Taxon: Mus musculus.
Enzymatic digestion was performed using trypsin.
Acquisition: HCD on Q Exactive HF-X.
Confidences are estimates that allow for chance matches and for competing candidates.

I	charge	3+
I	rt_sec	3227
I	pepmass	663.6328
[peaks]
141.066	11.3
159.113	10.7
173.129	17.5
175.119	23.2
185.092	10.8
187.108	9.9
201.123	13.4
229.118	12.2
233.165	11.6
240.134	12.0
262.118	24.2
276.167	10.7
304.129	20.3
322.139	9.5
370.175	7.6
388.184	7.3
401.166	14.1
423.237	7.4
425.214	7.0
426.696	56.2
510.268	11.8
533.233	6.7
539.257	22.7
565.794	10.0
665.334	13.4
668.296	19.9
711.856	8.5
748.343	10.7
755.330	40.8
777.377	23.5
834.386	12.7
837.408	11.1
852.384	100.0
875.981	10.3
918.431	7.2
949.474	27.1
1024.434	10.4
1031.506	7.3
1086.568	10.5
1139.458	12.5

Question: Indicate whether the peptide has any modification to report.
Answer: No, there is none to report.

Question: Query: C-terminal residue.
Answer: R = arginine.

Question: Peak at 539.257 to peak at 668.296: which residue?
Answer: Peak-to-peak difference 129.039; matches glutamate (E), residue mass 129.043.

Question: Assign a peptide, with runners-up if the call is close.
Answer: GTQTYSVLDGDPSENYSR (near certain)

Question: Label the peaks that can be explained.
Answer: 175.119 = y1, 425.214 = y3, 539.257 = y4, 668.296 = y5, 755.330 = y6, 852.384 = y7, 426.696 = y7^2+, 1024.434 = y9, 1139.458 = y10, 388.184 = b4, 141.066 = b2-H2O, 370.175 = b4-H2O, 533.233 = b5-H2O, 159.113 = int(SV-CO), 185.092 = int(PS), 187.108 = int(SV), 201.123 = int(LD-CO), 229.118 = int(LD), 401.166 = int(LDGD)

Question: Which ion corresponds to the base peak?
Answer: m/z 852.384 is assigned as y7, that is, the last 7 residues (PSENYSR), charge 1+.

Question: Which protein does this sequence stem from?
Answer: DNA mismatch repair protein Msh6 (Msh6, P54276), residues 519 to 536.